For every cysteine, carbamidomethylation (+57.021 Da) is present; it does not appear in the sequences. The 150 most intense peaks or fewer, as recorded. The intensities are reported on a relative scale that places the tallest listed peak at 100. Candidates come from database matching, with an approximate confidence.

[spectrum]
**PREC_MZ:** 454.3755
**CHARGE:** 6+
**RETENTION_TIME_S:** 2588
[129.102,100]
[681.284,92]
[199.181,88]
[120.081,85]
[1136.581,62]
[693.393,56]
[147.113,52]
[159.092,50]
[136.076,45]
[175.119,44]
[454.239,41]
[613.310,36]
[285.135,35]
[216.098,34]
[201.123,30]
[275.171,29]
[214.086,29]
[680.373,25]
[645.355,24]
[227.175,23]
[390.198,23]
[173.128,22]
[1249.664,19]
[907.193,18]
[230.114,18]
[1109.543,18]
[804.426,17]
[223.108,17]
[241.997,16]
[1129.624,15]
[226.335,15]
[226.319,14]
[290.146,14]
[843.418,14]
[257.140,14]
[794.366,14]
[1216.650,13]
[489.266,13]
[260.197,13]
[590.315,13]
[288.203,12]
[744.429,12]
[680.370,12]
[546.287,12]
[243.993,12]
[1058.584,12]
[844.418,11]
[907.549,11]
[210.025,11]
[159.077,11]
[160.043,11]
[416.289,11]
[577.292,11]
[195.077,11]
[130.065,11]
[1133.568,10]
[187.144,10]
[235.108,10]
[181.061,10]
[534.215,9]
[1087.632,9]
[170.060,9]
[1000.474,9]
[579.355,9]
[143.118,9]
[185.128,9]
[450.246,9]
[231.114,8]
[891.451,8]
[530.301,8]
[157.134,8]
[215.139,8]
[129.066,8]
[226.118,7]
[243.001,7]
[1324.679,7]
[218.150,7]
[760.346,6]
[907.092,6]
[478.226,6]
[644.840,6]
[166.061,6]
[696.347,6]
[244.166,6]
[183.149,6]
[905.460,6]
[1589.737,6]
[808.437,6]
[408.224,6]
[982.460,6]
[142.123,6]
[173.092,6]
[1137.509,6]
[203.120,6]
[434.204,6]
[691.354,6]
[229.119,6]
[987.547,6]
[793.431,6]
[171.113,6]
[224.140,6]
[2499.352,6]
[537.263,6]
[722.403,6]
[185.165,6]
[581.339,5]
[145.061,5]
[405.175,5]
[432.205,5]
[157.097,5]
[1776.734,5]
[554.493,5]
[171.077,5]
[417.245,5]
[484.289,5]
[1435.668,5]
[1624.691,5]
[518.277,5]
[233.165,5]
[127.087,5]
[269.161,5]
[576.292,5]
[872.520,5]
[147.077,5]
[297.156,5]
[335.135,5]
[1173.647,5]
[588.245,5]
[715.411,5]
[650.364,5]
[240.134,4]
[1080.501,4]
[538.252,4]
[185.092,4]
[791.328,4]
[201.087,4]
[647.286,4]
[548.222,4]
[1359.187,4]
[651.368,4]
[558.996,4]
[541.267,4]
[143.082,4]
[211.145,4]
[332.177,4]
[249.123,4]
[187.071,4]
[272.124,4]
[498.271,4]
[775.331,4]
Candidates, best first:
#1 LTQFHFHWGNSNDHGSEHTVDGAK 90%
Modified residues: none; Chemical formula: C119H165N37O38; Theoretical neutral mass: 2720.2116 Da; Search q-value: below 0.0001; Source protein: Carbonic anhydrase 1 (Ca1, B0BNN3); Protein positions: 91-114; Species: Rattus norvegicus; Neutral mass: 2720.209 Da
Fragment ions:
129.102 y1-18
120.081 immonium F
147.113 y1
159.092 immonium W
201.123 y2-17
275.171 y3
390.198 y4
489.266 y5
590.315 y6
187.144 a2
1000.474 y10
215.139 b2
218.150 y2
982.460 y10-18
1624.691 y16
1080.501 b8-17
775.331 y15-18^2
Likely co-fragmented peptide: IIFEDDR (2+, m/z 454.23): y1 175.119, b2 227.175, y2 290.146, y3 405.175, y4 534.215, y5 681.284, y6 794.366

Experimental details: The sample analysed here came from Rattus norvegicus. Digestion of the proteins employed trypsin. The data come from Orbitrap Exploris 480.